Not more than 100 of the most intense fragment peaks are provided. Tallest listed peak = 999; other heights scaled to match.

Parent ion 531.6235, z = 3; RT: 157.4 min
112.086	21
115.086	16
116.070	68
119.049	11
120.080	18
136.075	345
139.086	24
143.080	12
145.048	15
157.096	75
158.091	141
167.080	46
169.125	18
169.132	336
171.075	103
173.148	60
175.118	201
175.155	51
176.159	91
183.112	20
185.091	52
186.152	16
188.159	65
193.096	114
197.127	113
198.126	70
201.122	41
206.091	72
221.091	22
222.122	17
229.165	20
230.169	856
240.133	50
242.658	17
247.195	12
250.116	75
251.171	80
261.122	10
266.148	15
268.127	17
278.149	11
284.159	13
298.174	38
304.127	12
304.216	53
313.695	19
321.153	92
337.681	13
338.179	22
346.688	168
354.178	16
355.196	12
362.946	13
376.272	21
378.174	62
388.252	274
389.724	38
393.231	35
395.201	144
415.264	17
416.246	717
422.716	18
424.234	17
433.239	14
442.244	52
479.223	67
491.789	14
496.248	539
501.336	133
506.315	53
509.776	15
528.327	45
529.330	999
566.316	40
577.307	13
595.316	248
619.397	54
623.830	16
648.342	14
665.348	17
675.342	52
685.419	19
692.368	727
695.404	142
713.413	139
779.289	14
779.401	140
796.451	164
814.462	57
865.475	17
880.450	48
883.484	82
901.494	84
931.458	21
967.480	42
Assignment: (+229.16)-WLPSTSPVTGYR (very high, 99%)
PTMs: a TMT 6/10/11-plex tag on the N-terminus; Calculated mass: 1591.8561 Da; Precursor error: -4.7 ppm; Explained intensity: 82%; Backbone bonds with an ion: 11 of 11; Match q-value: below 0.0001; Neutral mass: 1591.849 Da
Peaks accounted for:
112.086: Imm-R-NH3
136.075: Imm-Y
157.096: PS-CO internal
158.091: y1-NH3
167.080: PS-H2O internal
169.132: PV-CO internal
175.118: y1
183.112: VT-H2O internal
185.091: PS internal
193.096: GY-CO internal
197.127: PV internal
201.122: VT internal
221.091: GY internal
230.169: whole tag
266.148: SPV-H2O internal
284.159: SPV internal
298.174: LPS internal
321.153: y2-NH3
337.681: y6-H2O^2+
338.179: y2
346.688: y6^2+
355.196: PVTG internal
378.174: y3-NH3
388.252: a1
395.201: y3
416.246: b1
479.223: y4-NH3
496.248: y4
501.336: a2
529.330: b2
577.307: y5-H2O
595.316: y5
675.342: y6-NH3
685.419: a4
692.368: y6
695.404: b4-H2O
713.413: b4
779.401: y7
796.451: b5-H2O
814.462: b5
880.450: y8
883.484: b6-H2O
901.494: b6
967.480: y9

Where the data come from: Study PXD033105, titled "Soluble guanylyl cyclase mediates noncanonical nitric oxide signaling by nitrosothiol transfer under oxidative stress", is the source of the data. Species in the dataset: Mus musculus and Rattus norvegicus. Protease for the digest: trypsin. Instrument: Q Exactive HF.